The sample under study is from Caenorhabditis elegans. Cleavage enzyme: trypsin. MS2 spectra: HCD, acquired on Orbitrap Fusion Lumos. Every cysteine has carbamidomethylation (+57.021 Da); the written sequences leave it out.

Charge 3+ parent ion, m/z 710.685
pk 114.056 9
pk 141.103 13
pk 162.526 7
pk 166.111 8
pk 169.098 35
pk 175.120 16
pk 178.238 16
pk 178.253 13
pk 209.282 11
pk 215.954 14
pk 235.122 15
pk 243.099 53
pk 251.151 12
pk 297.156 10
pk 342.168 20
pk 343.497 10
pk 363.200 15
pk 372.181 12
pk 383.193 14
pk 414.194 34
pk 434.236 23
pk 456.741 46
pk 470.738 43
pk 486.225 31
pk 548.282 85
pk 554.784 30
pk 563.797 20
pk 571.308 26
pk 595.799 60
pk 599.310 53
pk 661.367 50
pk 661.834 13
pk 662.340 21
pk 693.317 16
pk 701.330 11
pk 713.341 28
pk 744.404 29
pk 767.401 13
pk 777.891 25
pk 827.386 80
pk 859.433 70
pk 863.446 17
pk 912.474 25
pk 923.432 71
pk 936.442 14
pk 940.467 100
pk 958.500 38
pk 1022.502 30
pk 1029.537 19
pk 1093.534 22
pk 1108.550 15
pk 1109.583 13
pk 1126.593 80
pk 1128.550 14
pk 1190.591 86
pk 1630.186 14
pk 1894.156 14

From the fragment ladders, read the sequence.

The precursor ion at m/z 710.685 carries charge 3+, so its neutral mass is 2129.033 Da.

y ladder (C-terminus first), start = water + proton (19.018):
y1 175.120: +156.102 = R
y3 363.200: +188.080 = maybe G + M, or S + T; order not shown
y4 434.236: +71.036 = A
y5 548.282: +114.046 = N
y6 661.367: +113.085 = L/I
y8 923.432: +262.065 = maybe D + M(+15.99), or M + M; order not shown
y9 1022.502: +99.070 = V
y10 1093.534: +71.032 = A
y11 1190.591: +97.057 = P
Remaining mass between the last y ion and MH+: 939.45 = residues not identified by this step

From a start of one proton (1.007), the b ions read from the N-terminal end:
b1 114.056: +113.049 = A with the terminal +42.01
b2 243.099: +129.043 = E
b3 342.168: +99.069 = V
b? 713.341: +371.173 = residues not identified by this step
b? 827.386: +114.045 = N
b? 940.467: +113.081 = L/I

That gives [+42.0106]-AEV<gap 371.173>NLPAV<gap 262.065>LNA<gap 188.080>R; these steps do not settle the rest. Leu and Ile weigh the same, so both are written L.

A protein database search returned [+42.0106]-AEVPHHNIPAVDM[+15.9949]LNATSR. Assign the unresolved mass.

- PHH: calculated 371.171, observed 371.173
- DM[+15.9949]: calculated 262.062, observed 262.065
- TS: calculated 188.080, observed 188.080
Total: 2129.032 Da calculated, 2129.033 Da from the precursor.

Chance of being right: 0.99
Identified fragments: y1 (175.120), y3 (363.200), y4 (434.236), y5 (548.282), y6 (661.367), y8 (923.432), y9 (1022.502), y10 (1093.534), y11 (1190.591), y11++ (595.799), y14++ (777.891), b1 (114.056), b2 (243.099), b3 (342.168), b6 (713.341), b7 (827.386), b7++ (414.194), b8 (940.467), b8++ (470.738), b10++ (554.784), b12++ (661.834), y7-CH4SO (744.404), y8-CH4SO (859.433), y9-CH4SO (958.500), y10-CH4SO (1029.537), y11-CH4SO (1126.593), y11-CH4SO++ (563.797), a8 (912.474), int. PA-CO (141.103), int. PA (169.098), int. PH (235.122), int. PHH (372.181), int. PAVD (383.193), int. PHHN (486.225), int. PHHNI (599.310), b12++ isotope (662.340)